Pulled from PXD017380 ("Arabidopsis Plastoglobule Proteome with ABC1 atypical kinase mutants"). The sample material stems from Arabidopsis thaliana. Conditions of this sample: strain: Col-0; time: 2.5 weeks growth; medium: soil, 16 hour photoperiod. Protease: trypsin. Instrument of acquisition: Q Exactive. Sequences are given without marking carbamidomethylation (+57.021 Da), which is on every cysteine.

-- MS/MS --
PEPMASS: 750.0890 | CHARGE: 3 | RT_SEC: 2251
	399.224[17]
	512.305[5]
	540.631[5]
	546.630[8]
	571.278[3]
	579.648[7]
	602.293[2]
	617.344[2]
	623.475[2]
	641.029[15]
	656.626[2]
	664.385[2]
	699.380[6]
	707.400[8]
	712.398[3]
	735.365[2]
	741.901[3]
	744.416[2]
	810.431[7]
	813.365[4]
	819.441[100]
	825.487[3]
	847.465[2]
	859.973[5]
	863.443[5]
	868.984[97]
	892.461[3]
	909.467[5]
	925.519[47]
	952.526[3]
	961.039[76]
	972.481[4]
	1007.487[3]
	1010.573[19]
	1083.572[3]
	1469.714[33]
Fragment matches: 399.224 (b4) | 512.305 (b5) | 641.029 (y18 3+) | 699.380 (y6) | 707.400 (y13 2+) | 741.901 (y14-H2O 2+) | 744.416 (p-NH3 3+) | 810.431 (y15-H2O 2+) | 819.441 (y15 2+) | 859.973 (y16-H2O 2+) | 868.984 (y16 2+) | 925.519 (y17 2+) | 952.526 (y18-NH3 2+) | 961.039 (y18 2+) | 1010.573 (y19 2+)
Hits:
1. DLVAIVHSSLLGTSRPTPTQR 0.90
Chemical formula: C97H166N30O31
Error: +5.2 ppm
Explained intensity: 80%
Cleavages seen: 7 of 20
Order not shown by the fragments: D1-L2, H7-S8, S9-R15, P16-R21